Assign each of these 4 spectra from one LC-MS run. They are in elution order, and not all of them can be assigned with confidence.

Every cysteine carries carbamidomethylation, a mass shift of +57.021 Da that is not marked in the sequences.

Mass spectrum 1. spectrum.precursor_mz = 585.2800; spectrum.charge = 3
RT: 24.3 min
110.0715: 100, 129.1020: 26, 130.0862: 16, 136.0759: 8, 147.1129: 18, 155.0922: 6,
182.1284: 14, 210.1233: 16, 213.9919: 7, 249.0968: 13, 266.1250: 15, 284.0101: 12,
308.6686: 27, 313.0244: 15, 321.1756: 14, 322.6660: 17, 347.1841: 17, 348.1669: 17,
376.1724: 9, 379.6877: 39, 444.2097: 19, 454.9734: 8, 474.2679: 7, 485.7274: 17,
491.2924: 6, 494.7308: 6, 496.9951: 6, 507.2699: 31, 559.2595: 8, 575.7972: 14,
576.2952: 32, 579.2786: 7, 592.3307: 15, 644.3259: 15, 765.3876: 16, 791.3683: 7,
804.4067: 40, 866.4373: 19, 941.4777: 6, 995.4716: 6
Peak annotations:
147.1129: y1
474.2679: y4
765.3876: y6
866.4373: y7
995.4716: y8
266.1250: b2
507.2699: b4
644.3259: b5
322.6660: b5^2
379.6877: b6^2
444.2097: b7^2
494.7308: b8^2
129.1020: y1-H2O
130.0862: y1-NH3
249.0968: b2-NH3
376.1724: b3-H2O
485.7274: b8-H2O^2
579.2786: prec-NH3^3
110.0715: immonium H
136.0759: immonium Y
Peptide: HQQLHNETYQNNVK as its M+1 isotope [85%]

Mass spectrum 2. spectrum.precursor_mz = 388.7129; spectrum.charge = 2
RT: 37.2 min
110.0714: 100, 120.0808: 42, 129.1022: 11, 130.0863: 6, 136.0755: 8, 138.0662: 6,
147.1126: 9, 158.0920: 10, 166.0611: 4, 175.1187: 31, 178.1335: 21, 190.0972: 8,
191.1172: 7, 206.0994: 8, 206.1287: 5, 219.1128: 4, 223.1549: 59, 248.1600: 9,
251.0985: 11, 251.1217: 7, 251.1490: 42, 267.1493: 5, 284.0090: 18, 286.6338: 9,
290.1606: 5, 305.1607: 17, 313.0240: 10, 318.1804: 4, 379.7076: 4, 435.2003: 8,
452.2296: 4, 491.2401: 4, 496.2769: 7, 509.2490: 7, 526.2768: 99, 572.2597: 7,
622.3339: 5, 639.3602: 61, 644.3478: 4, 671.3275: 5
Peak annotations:
175.1187: y1
526.2768: y4
639.3602: y5
251.1490: b2
158.0920: y1-NH3
305.1607: y2-NH3
452.2296: y3-NH3
509.2490: y4-NH3
622.3339: y5-NH3
290.1606: b3-H2O
223.1549: a2
379.7076: prec-H2O^2
318.1804: int(LGF)
110.0714: immonium H
120.0808: immonium F
Peptide: HLGFFR [80%]

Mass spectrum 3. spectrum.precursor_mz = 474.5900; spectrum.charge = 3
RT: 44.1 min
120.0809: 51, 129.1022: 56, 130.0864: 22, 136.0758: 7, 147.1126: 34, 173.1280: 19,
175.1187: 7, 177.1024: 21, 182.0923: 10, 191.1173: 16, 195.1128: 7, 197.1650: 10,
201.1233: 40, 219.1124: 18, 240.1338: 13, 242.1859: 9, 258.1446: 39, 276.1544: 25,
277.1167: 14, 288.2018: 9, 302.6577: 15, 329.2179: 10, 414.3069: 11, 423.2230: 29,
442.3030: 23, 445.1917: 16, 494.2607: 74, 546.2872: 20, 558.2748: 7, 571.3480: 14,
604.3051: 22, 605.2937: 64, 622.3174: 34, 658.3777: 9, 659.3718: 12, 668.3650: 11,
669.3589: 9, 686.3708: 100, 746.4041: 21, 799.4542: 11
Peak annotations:
147.1126: y1
276.1544: y2
423.2230: y3
494.2607: y4
622.3174: y5
242.1859: b2
329.2179: b3
442.3030: b4
571.3480: b5
686.3708: b6
799.4542: b7
129.1022: y1-H2O
130.0864: y1-NH3
258.1446: y2-H2O
604.3051: y5-H2O
605.2937: y5-NH3
302.6577: y5-H2O^2
668.3650: b6-H2O
414.3069: a4
658.3777: a6
173.1280: int(IS-CO)
191.1173: int(AF-CO)
201.1233: int(IS)
219.1124: int(AF)
277.1167: int(FE)
445.1917: int(SLED)
120.0809: immonium F
Peptide: KISLEDIQAFEK as its M+1 isotope [90%]

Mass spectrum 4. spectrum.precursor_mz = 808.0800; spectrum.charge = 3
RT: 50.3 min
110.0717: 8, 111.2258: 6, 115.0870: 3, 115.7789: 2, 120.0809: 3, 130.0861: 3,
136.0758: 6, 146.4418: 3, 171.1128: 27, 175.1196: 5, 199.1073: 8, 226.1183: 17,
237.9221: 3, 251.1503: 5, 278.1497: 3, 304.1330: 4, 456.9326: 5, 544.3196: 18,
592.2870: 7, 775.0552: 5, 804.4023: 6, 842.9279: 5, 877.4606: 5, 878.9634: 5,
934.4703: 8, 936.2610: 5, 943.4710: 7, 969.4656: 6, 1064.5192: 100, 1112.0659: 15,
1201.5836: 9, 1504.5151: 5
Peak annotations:
175.1196: y1
544.3196: y5
804.4023: y7
1064.5192: y9
1201.5836: y10
842.9279: y14^2
1112.0659: y19^2
199.1073: b2
592.2870: y10-H2O^2
278.1497: b3-H2O
171.1128: a2
226.1183: int(PQ)
251.1503: int(LH)
110.0717: immonium H
136.0758: immonium Y
Peptide: TPPQLEALQELHPYMEGAQLR as its M+1 isotope [90%]

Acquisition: Taxon: Homo sapiens. The digesting enzyme was trypsin. Peptide fragmentation: HCD.